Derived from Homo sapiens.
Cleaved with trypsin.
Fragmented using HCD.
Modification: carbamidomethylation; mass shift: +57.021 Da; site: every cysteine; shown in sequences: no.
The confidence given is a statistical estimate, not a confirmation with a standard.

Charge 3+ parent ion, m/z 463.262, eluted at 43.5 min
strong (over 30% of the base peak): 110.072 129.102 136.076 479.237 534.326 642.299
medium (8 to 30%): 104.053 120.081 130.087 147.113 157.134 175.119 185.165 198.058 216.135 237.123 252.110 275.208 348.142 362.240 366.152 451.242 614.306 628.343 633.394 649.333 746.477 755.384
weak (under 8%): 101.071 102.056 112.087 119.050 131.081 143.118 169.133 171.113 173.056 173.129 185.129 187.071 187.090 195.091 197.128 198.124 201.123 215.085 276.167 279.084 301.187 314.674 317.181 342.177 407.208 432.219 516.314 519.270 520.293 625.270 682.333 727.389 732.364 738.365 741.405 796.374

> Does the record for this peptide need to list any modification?
Nope.

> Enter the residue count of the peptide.
Length: 12 residues.

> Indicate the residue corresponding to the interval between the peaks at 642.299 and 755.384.
Delta = 113.085; match: leucine or isoleucine (L/I) (residue mass 113.084).

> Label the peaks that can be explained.
m/z 147.11: y1 +K
m/z 275.21: y2 +K
m/z 362.24: y3 +S
m/z 534.33: y5 +AT
m/z 633.39: y6 +V
m/z 746.48: y7 +L
m/z 252.11: b2 +HN
m/z 366.15: b3 +N
m/z 479.24: b4 +L
m/z 642.30: b5 +Y
m/z 755.38: b6 +L
m/z 129.10: y1-H2O
m/z 130.09: y1-NH3
m/z 516.31: y5-H2O
m/z 348.14: b3-H2O
m/z 625.27: b5-NH3
m/z 738.37: b6-NH3
m/z 451.24: a4
m/z 614.31: a5
m/z 727.39: a6
m/z 143.12: VA-CO internal
m/z 171.11: VA internal
m/z 198.12: SK-H2O internal
m/z 216.14: SK internal
m/z 317.18: TSK internal
m/z 342.18: NNL internal
m/z 110.07: H immonium
m/z 136.08: Y immonium

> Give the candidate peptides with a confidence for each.
HNNLYLVATSKK
Probability: 99%

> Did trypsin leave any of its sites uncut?
1, C-terminal to K11.

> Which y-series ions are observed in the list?
y1, y2, y3, y5, y6 and y7.

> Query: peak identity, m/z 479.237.
The identity of the m/z 479.237 peak is b4: the first 4 residues (HNNL), charge 1+.

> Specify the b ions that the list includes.
b2, b3, b4, b5 and b6.